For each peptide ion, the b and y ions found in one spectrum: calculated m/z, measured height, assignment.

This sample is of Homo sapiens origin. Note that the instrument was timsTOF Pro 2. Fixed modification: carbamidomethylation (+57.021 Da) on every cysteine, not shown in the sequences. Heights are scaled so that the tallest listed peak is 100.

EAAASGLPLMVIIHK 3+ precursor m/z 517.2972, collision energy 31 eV
(284.172,40) y2
(397.256,44) y3
(510.340,46) y4
(600.299,46) b7
(604.365,60) y11++
(609.408,100) y5
(740.449,42) y6
(810.436,32) b9
(853.533,26) y7
(941.476,30) b10
(950.586,39) y8

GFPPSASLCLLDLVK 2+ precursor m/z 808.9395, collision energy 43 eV
(557.272,100) b6
(860.491,96) y7
(973.575,78) y8
(1060.607,55) y9
(1131.644,76) y10
(1218.676,88) y11

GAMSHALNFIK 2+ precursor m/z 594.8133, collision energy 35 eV
(484.197,65) b5
(555.234,71) b6
(634.392,84) y5
(705.429,82) y6
(782.361,66) b8
(929.430,100) b9

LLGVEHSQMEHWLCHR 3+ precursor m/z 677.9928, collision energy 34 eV
(227.175,71) b2
(284.197,76) b3
(386.190,52) y5++
(454.719,64) y6++
(472.209,48) y3
(519.240,45) y7++
(585.293,38) y4
(631.303,58) b11++
(649.367,28) b6
(692.306,100) y10++
(724.343,60) b12++
(760.835,46) y11++
(771.372,29) y5
(825.357,36) y12++
(874.891,27) y13++
(903.402,80) y14++
(908.431,31) y6
(959.944,82) y15++
(995.498,14) b9
(1037.473,24) y7
(1124.541,23) b10
(1383.604,30) y10

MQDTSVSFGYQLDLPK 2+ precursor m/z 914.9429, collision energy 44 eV
(357.250,30) y3
(375.133,28) b3
(472.277,84) y4
(476.181,63) b4
(563.213,24) b5
(585.361,37) y5
(662.281,58) b6
(713.419,49) y6
(749.313,19) b7
(876.483,30) y7
(896.382,10) b8
(933.504,100) y8
(953.403,20) b9
(1080.572,38) y9
(1116.467,24) b10
(1167.604,83) y10
(1266.673,27) y11
(1353.705,15) y12
(1357.609,24) b12
(1454.753,31) y13
(1569.780,9) y14

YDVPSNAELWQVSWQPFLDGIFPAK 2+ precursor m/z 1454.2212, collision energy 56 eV
(315.203,22) y3
(462.271,80) y4
(562.251,99) b5
(632.377,31) y6
(747.331,100) b7
(747.404,66) y7
(876.373,54) b8
(989.457,62) b9
(1007.556,38) y9
(1104.609,54) y10
(1175.537,47) b10
(1232.667,80) y11
(1303.595,43) b11
(1402.664,39) b12
(1418.747,71) y12
(1505.779,62) y13

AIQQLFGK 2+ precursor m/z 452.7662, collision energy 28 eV
(313.187,66) b3
(351.203,100) y3
(464.287,37) y4
(592.345,49) y5
(720.404,45) y6
(833.488,34) y7

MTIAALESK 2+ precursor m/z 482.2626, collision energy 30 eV
(346.180,95) b3
(363.187,100) y3
(547.309,58) y5
(618.346,79) y6
(731.430,82) y7
(832.477,76) y8

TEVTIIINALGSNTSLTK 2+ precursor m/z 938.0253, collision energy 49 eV
(330.166,59) b3
(431.214,29) b4
(448.277,38) y4
(544.298,35) b5
(549.324,40) y5
(657.382,40) b6
(663.367,45) y6
(750.399,29) y7
(770.466,60) b7
(807.421,43) y8
(884.509,30) b8
(920.505,48) y9
(955.546,17) b9
(991.542,21) y10
(1105.585,100) y11
(1125.651,15) b11
(1218.669,57) y12
(1331.753,47) y13
(1545.885,30) y15

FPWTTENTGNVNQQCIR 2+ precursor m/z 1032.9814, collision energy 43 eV
(431.208,34) b3
(704.351,47) y5
(762.346,83) b6
(876.389,77) b7
(1034.458,100) b9
(1189.574,78) y10
(1303.617,53) y11

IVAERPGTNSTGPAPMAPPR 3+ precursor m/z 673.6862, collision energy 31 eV
(213.160,32) b2
(334.681,14) y6++
(369.224,29) y3
(418.726,36) y8++
(440.262,31) y4
(497.761,44) y10++
(563.796,48) b11++
(569.341,41) b5
(571.302,27) y5
(592.307,70) b12++
(640.833,58) b13++
(648.822,4) y13++
(668.355,56) y6
(676.352,50) b14++
(725.859,50) y15++
(739.392,64) y7
(790.398,45) b16++
(803.910,47) y16++
(824.462,26) b8
(825.917,47) b17++
(836.445,33) y8
(868.431,61) y17++
(893.466,5) y9
(903.949,100) y18++
(938.505,25) b9
(953.484,26) y19++
(1126.585,14) b11
(1183.607,48) b12
(1351.696,27) b14

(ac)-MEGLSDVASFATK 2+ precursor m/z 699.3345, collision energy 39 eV
(248.160,45) y2
(303.101,50) b2
(360.122,50) b3
(466.266,31) y4
(473.206,45) b4
(553.298,43) y5
(624.335,36) y6
(675.265,32) b6
(723.404,25) y7
(774.334,41) b7
(838.430,100) y8
(925.463,64) y9
(1038.547,50) y10
(1095.568,43) y11
(1224.611,42) y12